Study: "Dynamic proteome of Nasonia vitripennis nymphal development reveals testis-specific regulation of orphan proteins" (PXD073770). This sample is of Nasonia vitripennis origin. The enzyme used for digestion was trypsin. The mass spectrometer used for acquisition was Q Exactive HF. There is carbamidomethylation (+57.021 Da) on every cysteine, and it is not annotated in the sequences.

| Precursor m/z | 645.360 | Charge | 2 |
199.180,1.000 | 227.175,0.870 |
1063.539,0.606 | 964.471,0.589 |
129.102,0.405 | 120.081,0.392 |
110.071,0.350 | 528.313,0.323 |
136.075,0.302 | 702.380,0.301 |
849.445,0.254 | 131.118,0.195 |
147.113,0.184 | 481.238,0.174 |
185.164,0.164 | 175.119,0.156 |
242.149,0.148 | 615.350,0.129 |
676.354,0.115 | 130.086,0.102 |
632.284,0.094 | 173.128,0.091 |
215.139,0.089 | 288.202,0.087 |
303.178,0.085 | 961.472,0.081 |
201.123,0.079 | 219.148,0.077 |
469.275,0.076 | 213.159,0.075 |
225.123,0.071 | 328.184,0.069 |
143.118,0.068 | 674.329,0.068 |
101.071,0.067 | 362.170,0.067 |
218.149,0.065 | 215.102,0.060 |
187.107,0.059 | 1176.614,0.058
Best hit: ILVDFSSPNVAK
Confidence: 0.99
Modifications: none | Calculated monoisotopic mass: 1288.7027 Da | Share of listed intensity explained: 71% | Backbone bonds with an ion: 9 of 11 | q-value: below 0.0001 | Residues whose order the peaks leave open: P8-V10
Assignments: y1 (147.113); y2 (218.149); y5 (528.313); y6 (615.350); y7 (702.380); y8 (849.445); y9 (964.471); y10 (1063.539); y11 (1176.614); b2 (227.175); y1-18 (129.102); y1-17 (130.086); y2-17 (201.123); a2 (199.180); internal-LV-28 (185.164); internal-VD-28 (187.107); internal-LV (213.159); internal-VD (215.102); internal-LVD (328.184); internal-VDF (362.170); immonium F (120.081)